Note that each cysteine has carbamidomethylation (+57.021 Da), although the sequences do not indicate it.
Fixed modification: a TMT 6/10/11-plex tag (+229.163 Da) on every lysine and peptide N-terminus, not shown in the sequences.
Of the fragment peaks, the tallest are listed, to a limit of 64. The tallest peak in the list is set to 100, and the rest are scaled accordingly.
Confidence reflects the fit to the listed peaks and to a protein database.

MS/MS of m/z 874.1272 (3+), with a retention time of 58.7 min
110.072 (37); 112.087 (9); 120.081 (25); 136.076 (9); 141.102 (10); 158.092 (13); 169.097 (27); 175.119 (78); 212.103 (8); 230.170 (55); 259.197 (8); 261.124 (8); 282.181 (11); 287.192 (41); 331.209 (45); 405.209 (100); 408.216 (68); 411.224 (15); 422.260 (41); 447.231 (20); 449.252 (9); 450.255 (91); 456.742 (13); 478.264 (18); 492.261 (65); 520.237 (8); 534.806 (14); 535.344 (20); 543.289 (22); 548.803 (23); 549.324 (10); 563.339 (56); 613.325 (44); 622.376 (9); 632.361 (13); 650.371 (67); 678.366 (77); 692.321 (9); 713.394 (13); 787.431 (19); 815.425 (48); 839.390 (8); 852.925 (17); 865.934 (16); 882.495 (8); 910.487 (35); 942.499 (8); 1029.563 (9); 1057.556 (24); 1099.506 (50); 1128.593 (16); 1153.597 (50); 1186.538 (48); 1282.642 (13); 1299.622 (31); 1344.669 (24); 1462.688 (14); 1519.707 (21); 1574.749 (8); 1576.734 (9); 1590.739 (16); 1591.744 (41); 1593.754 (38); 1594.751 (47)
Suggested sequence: GYVEHPAIEIEPNTQGLPDVGR (prob. 0.99)
Mods: only the fixed ones
Elemental formula: C113[13C]4H183N30[15N]O37
Theoretical neutral mass: 2619.3496 Da
Intensity explained: 53%
Bonds covered: 16 of 21
Source protein: 33 kDa chaperonin (hslO, Q31QS8)
Organism: Synechococcus elongatus
Measured neutral mass: 2619.360 Da
Annotated peaks: 450.255 is b2; 175.119 is y1; 678.366 is b4; 408.216 is b5++; 492.261 is b7++; 230.170 is intact tag; 1153.597 is y11; 815.425 is b5; 331.209 is y3; 613.325 is b9++; 422.260 is a2; 287.192 is b1; 110.072 is imm(H); 169.097 is int(PA); 548.803 is b8++; 543.289 is y5; 787.431 is a5; 411.224 is int(PAIE); 456.742 is b6++; 158.092 is y1-NH3; 713.394 is y7; 1282.642 is y12; 282.181 is int(PAI); 141.102 is int(PA-CO); 549.324 is b3; 112.087 is imm(R-NH3); 136.076 is imm(Y); 259.197 is a1; 212.103 is int(PN); 942.499 is y9
Probably mixed in: GYISPYFATDTER, charge 2, m/z 874.94; its peaks: 405.209 is y3; 520.237 is y4; 563.339 is b3; 650.371 is b4; 692.321 is y6; 839.390 is y7; 910.487 is b6; 1057.556 is b7; 1099.506 is y9; 1128.593 is b8; 1186.538 is y10; 1299.622 is y11; 1344.669 is b10; 1462.688 is y12; 1574.749 is b12

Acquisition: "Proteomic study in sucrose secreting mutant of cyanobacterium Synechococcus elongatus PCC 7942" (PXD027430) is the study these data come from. The origin of the sample is Synechococcus elongatus PCC 7942 = FACHB-805. Proteomic analysis of a Synechococcus elongatus PCC 7942 strain engineered for inducible sucrose secretion, to see how sucrose export changes the proteome. Samples were TMT-labelled and pooled, so the single run holds several conditions mixed together. Sample details: strain: PCC 7942. Digest: trypsin. The instrument in this experiment was Q Exactive HF.